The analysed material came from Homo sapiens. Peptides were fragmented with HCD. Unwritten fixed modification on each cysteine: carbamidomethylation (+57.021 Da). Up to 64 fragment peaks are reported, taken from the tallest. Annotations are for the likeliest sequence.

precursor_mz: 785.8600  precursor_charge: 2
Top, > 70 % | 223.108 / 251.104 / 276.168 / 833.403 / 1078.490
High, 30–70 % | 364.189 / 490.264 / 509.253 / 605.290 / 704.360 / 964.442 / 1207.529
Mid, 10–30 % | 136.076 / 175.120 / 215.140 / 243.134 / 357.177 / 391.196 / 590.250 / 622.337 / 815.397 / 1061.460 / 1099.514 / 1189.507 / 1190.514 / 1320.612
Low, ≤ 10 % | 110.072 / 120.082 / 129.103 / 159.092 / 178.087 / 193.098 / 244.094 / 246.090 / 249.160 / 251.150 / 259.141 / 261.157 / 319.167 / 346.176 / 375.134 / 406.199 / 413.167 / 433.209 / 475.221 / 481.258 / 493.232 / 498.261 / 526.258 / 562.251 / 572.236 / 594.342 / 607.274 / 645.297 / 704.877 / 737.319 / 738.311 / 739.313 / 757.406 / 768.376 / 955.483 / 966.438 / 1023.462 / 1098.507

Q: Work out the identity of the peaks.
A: 175.120 [y1 +R] | 276.168 [y2 +T] | 391.196 [y3 +D] | 490.264 [y4 +V] | 605.290 [y5 +D] | 704.360 [y6 +V] | 833.403 [y7 +E] | 964.442 [y8 +M] | 1078.490 [y9 +N] | 1207.529 [y10 +E] | 1320.612 [y11 +L] | 251.104 [b2 +SY] | 364.189 [b3 +L] | 493.232 [b4 +E] | 607.274 [b5 +N] | 738.311 [b6 +M] | 259.141 [y2-NH3] | 815.397 [y7-H2O] | 1061.460 [y9-NH3] | 1190.514 [y10-NH3] | 346.176 [b3-H2O] | 475.221 [b4-H2O] | 590.250 [b5-NH3] | 223.108 [a2] | 215.140 [int LE-CO] | 243.134 [int LE] | 244.094 [int EN] | 246.090 [int NM] | 357.177 [int LEN] | 375.134 [int ENM] | 406.199 [int YLE] | 136.076 [Imm-Y]

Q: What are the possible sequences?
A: SYLENMEVDVDTR
Confidence in the match: 99%

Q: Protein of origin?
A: Glutamate--cysteine ligase catalytic subunit (GCLC, P48506), residues 540 to 552.

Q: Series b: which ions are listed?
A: b2, b3, b4, b5 and b6.